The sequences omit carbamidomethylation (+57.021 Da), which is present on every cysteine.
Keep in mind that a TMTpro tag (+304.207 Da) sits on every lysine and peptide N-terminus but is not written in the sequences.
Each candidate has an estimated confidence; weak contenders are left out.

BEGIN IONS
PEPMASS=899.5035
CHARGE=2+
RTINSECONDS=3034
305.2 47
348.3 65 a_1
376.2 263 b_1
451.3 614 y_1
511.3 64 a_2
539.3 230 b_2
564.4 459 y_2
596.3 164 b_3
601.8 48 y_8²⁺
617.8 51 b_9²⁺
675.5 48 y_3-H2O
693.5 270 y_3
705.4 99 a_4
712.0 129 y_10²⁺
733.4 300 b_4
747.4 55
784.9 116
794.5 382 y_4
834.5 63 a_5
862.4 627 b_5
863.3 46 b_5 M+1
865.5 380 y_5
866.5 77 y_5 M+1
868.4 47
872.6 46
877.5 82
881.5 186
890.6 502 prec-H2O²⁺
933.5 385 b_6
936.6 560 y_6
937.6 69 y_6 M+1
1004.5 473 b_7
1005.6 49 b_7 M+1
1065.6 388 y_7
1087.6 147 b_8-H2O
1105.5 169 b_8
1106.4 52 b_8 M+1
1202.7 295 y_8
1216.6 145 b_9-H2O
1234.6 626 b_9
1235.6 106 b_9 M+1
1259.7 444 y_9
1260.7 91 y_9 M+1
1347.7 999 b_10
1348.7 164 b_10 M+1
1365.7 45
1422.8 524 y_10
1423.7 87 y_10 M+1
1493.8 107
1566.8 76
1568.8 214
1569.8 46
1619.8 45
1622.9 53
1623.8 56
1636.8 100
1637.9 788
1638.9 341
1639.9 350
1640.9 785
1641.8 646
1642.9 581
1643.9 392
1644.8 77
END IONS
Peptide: AYGHEAATEIK
Confidence in the match: confident
Modifications: only the fixed ones; Molecular formula: C68[13C]14H130N16[15N]4O24; Precursor mass error: +0.4 ppm; Share of listed intensity explained: 67%; Protein match: Putative Adenosine kinase (KY5_2143c, A0A291Q602); Species: Streptomyces formicae; Neutral mass: 1796.992 Da; Stretches of unproven order: none

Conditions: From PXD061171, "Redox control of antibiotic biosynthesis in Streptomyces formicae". The sample was sourced from Streptomyces formicae. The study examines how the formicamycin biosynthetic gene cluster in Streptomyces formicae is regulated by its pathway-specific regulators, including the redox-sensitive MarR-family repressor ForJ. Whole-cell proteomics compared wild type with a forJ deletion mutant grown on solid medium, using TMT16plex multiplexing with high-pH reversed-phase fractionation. The sample: material: whole-cell biomass; medium: SFM agar; time: 5 days growth. Digest: trypsin. Measured on Orbitrap Eclipse (CID). MS2 resolution: low (0.5 m/z tolerance).